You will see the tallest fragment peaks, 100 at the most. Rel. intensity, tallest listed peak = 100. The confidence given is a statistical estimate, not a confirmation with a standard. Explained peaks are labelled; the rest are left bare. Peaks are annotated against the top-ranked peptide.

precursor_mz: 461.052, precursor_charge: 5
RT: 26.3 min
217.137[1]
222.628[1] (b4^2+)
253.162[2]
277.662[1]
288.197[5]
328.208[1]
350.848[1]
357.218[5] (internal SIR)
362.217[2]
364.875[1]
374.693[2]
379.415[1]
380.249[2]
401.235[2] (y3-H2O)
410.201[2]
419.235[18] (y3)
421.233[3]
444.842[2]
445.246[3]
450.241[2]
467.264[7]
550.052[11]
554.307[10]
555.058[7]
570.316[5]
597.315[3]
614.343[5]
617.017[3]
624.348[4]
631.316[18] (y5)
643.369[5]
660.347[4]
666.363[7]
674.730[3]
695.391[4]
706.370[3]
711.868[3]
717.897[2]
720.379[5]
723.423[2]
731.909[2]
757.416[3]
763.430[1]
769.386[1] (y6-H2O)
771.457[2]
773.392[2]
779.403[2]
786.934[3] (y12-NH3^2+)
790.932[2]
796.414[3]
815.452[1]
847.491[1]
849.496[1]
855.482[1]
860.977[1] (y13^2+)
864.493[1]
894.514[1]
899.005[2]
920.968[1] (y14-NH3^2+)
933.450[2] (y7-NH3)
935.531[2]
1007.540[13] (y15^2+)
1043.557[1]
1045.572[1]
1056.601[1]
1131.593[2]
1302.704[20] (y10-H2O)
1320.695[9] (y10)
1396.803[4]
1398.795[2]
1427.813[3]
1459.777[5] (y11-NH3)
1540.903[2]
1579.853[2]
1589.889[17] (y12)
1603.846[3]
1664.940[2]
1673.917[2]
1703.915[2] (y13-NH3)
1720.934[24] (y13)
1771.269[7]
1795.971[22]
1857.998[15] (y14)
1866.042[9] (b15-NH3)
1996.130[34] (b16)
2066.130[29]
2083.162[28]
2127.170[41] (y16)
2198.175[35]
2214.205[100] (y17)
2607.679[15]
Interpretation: SSIRHMIRKNKYRPDLRM (high)
Modified residues: none; Monoisotopic mass: 2300.2470 Da; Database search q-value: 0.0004; Species: Homo sapiens

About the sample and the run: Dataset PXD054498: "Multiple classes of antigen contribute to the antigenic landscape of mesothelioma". Organism(s): Homo sapiens. Conditions of this sample: material: pleural effusion cells; clinical group: epithelioid malignant pleural mesothelioma; extract: HLA class I peptides (W6/32 immunoprecipitation). The spectra come from peptides that were not subjected to protease digestion. The mass spectrometer used for acquisition was Bruker Daltonics timsTOF series.